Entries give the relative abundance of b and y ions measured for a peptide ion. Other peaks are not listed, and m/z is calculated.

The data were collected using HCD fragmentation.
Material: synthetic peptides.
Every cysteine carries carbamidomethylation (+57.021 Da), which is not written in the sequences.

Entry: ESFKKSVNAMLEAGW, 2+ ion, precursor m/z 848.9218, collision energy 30
205.097 84 y1
217.082 16 b2
262.119 100 y2
333.156 37 y3
364.150 4 b3
462.198 20 y4
496.264 9 b9^2
561.784 13 b10^2
575.282 14 y5
618.326 25 b11^2
620.340 17 b5
682.848 33 b12^2
706.323 6 y6
707.372 7 b6
718.366 30 b13^2
740.884 5 y13^2
746.877 18 b14^2
784.401 7 y14^2
806.441 16 b7
920.484 13 b8
991.521 18 b9
1122.561 26 b10
1205.598 7 y11
1235.645 30 b11
1364.688 18 b12
1435.725 8 b13
1492.746 9 b14

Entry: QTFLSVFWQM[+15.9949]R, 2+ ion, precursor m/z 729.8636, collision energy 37
175.119 100 y1
230.114 88 b2
322.154 7 y2
377.182 60 b3
450.213 23 y3
636.292 41 y4
783.361 72 y5
882.429 26 y6
969.461 75 y7
1082.545 25 y8
1229.614 25 y9

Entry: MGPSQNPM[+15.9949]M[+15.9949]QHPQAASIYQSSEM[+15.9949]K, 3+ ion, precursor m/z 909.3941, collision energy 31
147.113 25 y1
189.069 26 b2
286.122 41 b3
294.148 100 y2
373.154 17 b4
501.213 31 b5
510.223 34 y4
597.255 65 y5
615.255 34 b6
725.313 23 y6
728.343 51 y13^2
796.872 17 y14^2
888.377 67 y7
934.419 17 y16^2
1001.434 15 b18^2
1001.461 15 y8
1007.937 11 y17^2
1056.463 99 y18^2
1088.493 27 y9
1113.485 49 y19^2
1159.530 30 y10
1177.514 17 y20^2
1230.567 22 y11
1455.678 84 y13

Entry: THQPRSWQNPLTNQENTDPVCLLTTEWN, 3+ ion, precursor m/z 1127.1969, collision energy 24
133.061 16 y1
239.114 10 b2
319.140 82 y2
367.172 12 b3
448.183 10 y3
511.252 16 b8^2
568.273 16 b9^2
616.800 10 b10^2
650.278 17 y5
673.342 25 b11^2
723.865 22 b12^2
763.362 18 y6
780.887 15 b13^2
844.916 12 b14^2
876.446 7 y7
909.438 20 b15^2
966.459 35 b16^2
1016.983 19 b17^2
1021.496 10 b8
1074.496 100 b18^2
1135.539 16 b9
1135.545 16 y9
1172.557 82 b20^2
1232.592 11 b10
1232.598 11 y10
1252.572 22 b21^2
1309.114 58 b22^2
1365.656 76 b23^2
1416.180 38 b24^2
1448.673 11 y12
1466.704 10 b25^2
1531.225 84 b26^2